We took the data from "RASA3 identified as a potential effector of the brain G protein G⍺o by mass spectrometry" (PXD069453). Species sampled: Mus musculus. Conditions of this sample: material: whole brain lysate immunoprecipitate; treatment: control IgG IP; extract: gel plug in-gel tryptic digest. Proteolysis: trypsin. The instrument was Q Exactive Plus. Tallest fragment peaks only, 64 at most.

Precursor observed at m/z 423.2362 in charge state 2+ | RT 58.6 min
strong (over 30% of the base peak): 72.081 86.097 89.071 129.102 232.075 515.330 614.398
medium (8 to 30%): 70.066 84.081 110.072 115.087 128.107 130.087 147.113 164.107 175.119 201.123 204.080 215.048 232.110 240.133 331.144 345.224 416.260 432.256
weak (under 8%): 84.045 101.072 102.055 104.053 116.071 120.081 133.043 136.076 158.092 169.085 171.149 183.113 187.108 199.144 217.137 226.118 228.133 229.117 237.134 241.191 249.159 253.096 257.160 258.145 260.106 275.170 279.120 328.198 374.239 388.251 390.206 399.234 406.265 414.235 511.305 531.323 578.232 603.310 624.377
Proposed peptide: AC[+57.0215]VVAGLR
Match confidence: 0.99
Competing matches: -
Mods: carbamidomethylation on C2
Chemical formula: C35H64N12O10S
Theoretical neutral mass: 844.4589 Da
Precursor error: -1.3 ppm
Share of listed intensity explained: 54%
Backbone bonds with an ion: 5 of 7
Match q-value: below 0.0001
From protein: Prostamide/prostaglandin F synthase (Prxl2b, Q9DB60)
Residues: 33-40
Taxon: Mus musculus
Neutral mass: 844.458 Da
Peak labels:
Imm-L/I	86.097
y5	515.330
y6	614.398
b2	232.075
Imm-V	72.081
y4	416.260
y1	175.119
a2	204.080
y3	345.224
internal C[+57.0215]V-CO	232.110
b3	331.144
y3-NH3	328.198
internal VAG	228.133
y4-NH3	399.234
internal C[+57.0215]V	260.106
y1-NH3	158.092
internal VV-CO	171.149
Imm-C(cam)	133.043
internal VV	199.144
prec-H2O(2+)	414.235